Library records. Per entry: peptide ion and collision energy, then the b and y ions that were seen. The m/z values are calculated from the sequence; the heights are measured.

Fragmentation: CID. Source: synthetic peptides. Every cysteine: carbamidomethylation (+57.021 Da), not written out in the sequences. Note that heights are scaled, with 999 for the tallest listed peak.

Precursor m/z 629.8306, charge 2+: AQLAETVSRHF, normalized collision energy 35
Masse 200.103 Int. 109 = b2
Masse 303.145 Int. 97 = y2
Masse 313.187 Int. 141 = b3
Masse 323.177 Int. 20 = y5++
Masse 384.224 Int. 66 = b4
Masse 459.246 Int. 139 = y3
Masse 473.741 Int. 100 = y8++
Masse 478.762 Int. 35 = b9++
Masse 513.267 Int. 79 = b5
Masse 530.283 Int. 592 = y9++
Masse 546.278 Int. 716 = y4
Masse 547.291 Int. 999 = b10++
Masse 594.312 Int. 240 = y10++
Masse 614.314 Int. 92 = b6
Masse 645.347 Int. 108 = y5
Masse 713.383 Int. 26 = b7
Masse 746.394 Int. 271 = y6
Masse 800.415 Int. 40 = b8
Masse 875.437 Int. 195 = y7
Masse 946.474 Int. 245 = y8
Masse 956.516 Int. 232 = b9
Masse 1059.558 Int. 129 = y9
Masse 1093.575 Int. 74 = b10

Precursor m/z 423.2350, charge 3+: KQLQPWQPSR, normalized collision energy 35
Masse 129.084 Int. 86 = b2++
Masse 175.119 Int. 72 = y1
Masse 180.106 Int. 105 = y3++
Masse 244.135 Int. 41 = y4++
Masse 249.655 Int. 22 = b4++
Masse 257.161 Int. 20 = b2
Masse 262.151 Int. 35 = y2
Masse 298.182 Int. 30 = b5++
Masse 337.174 Int. 22 = y5++
Masse 359.204 Int. 999 = y3
Masse 370.245 Int. 122 = b3
Masse 385.701 Int. 364 = y6++
Masse 391.221 Int. 522 = b6++
Masse 449.730 Int. 72 = y7++
Masse 455.251 Int. 822 = b7++
Masse 487.262 Int. 633 = y4
Masse 498.303 Int. 360 = b4
Masse 506.272 Int. 36 = y8++
Masse 547.293 Int. 86 = b9++
Masse 570.301 Int. 744 = y9++
Masse 595.356 Int. 36 = b5
Masse 673.342 Int. 25 = y5
Masse 770.394 Int. 25 = y6
Masse 781.436 Int. 55 = b6
Masse 909.494 Int. 51 = b7

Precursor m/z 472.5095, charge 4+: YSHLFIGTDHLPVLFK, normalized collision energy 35
Masse 147.113 Int. 12 = y1
Masse 204.136 Int. 5 = y3++
Masse 251.103 Int. 12 = b2
Masse 251.126 Int. 12 = b4++
Masse 253.670 Int. 7 = y4++
Masse 285.181 Int. 5 = y7+++
Masse 294.181 Int. 26 = y2
Masse 302.197 Int. 157 = y5++
Masse 323.524 Int. 5 = y8+++
Masse 324.661 Int. 89 = b5++
Masse 357.206 Int. 30 = y9+++
Masse 358.739 Int. 159 = y6++
Masse 376.213 Int. 93 = y10+++
Masse 381.203 Int. 125 = b6++
Masse 388.162 Int. 51 = b3
Masse 391.189 Int. 182 = b10+++
Masse 407.265 Int. 80 = y3
Masse 409.713 Int. 14 = b7++
Masse 413.908 Int. 151 = y11+++
Masse 427.268 Int. 70 = y7++
Masse 428.884 Int. 371 = b11+++
Masse 484.782 Int. 54 = y8++
Masse 501.246 Int. 62 = b4
Masse 506.334 Int. 23 = y4
Masse 517.751 Int. 16 = b9++
Masse 535.306 Int. 153 = y9++
Masse 546.312 Int. 75 = y14+++
Masse 563.816 Int. 999 = y10++
Masse 575.323 Int. 570 = y15+++
Masse 586.280 Int. 484 = b10++
Masse 603.386 Int. 600 = y5
Masse 620.358 Int. 521 = y11++
Masse 642.822 Int. 162 = b11++
Masse 648.314 Int. 257 = b5
Masse 691.349 Int. 7 = b12++
Masse 693.893 Int. 61 = y12++
Masse 716.471 Int. 51 = y6
Masse 740.883 Int. 60 = b13++
Masse 750.435 Int. 34 = y13++
Masse 761.398 Int. 56 = b6
Masse 797.425 Int. 46 = b14++
Masse 818.420 Int. 5 = b7
Masse 853.529 Int. 3 = y7
Masse 919.467 Int. 4 = b8
Masse 968.556 Int. 2 = y8
Masse 1034.494 Int. 9 = b9
Masse 1126.625 Int. 2 = y10
Masse 1171.553 Int. 2 = b10

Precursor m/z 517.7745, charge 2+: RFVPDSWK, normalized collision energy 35
Masse 147.113 Int. 15 = y1
Masse 304.177 Int. 15 = b2
Masse 316.656 Int. 11 = y5++
Masse 333.192 Int. 62 = y2
Masse 351.682 Int. 2 = b6++
Masse 366.190 Int. 1 = y6++
Masse 403.245 Int. 195 = b3
Masse 420.224 Int. 687 = y3
Masse 444.722 Int. 2 = b7++
Masse 500.298 Int. 37 = b4
Masse 535.251 Int. 10 = y4
Masse 615.325 Int. 999 = b5
Masse 632.304 Int. 140 = y5
Masse 702.357 Int. 257 = b6
Masse 731.372 Int. 15 = y6
Masse 878.441 Int. 40 = y7
Masse 888.436 Int. 374 = b7

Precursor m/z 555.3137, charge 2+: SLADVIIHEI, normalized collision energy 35
Masse 201.123 Int. 297 = b2
Masse 261.145 Int. 70 = y2
Masse 272.160 Int. 118 = b3
Masse 362.224 Int. 10 = y6++
Masse 387.187 Int. 164 = b4
Masse 398.203 Int. 643 = y3
Masse 419.737 Int. 4 = y7++
Masse 425.245 Int. 35 = b8++
Masse 455.256 Int. 80 = y8++
Masse 486.256 Int. 498 = b5
Masse 489.766 Int. 174 = b9++
Masse 511.287 Int. 764 = y4
Masse 599.340 Int. 362 = b6
Masse 624.372 Int. 999 = y5
Masse 712.424 Int. 267 = b7
Masse 723.440 Int. 254 = y6
Masse 838.467 Int. 337 = y7
Masse 849.483 Int. 285 = b8
Masse 909.504 Int. 967 = y8
Masse 978.525 Int. 165 = b9
Masse 1022.588 Int. 1 = y9

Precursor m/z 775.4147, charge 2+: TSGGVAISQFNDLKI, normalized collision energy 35
Masse 246.108 Int. 4 = b3
Masse 260.197 Int. 128 = y2
Masse 303.130 Int. 18 = b4
Masse 373.281 Int. 64 = y3
Masse 402.198 Int. 99 = b5
Masse 439.243 Int. 5 = y7++
Masse 473.235 Int. 86 = b6
Masse 488.308 Int. 79 = y4
Masse 539.301 Int. 6 = y9++
Masse 574.819 Int. 10 = y10++
Masse 586.320 Int. 311 = b7
Masse 602.351 Int. 129 = y5
Masse 624.353 Int. 8 = y11++
Masse 652.864 Int. 14 = y12++
Masse 673.352 Int. 55 = b8
Masse 681.375 Int. 52 = y13++
Masse 709.867 Int. 82 = b14++
Masse 724.891 Int. 14 = y14++
Masse 749.419 Int. 200 = y6
Masse 801.410 Int. 58 = b9
Masse 877.478 Int. 125 = y7
Masse 948.479 Int. 86 = b10
Masse 964.510 Int. 999 = y8
Masse 1062.521 Int. 69 = b11
Masse 1077.594 Int. 343 = y9
Masse 1148.631 Int. 558 = y10
Masse 1177.548 Int. 145 = b12
Masse 1247.699 Int. 26 = y11
Masse 1290.632 Int. 407 = b13
Masse 1304.721 Int. 17 = y12
Masse 1361.742 Int. 28 = y13
Masse 1418.727 Int. 3 = b14
Masse 1448.774 Int. 1 = y14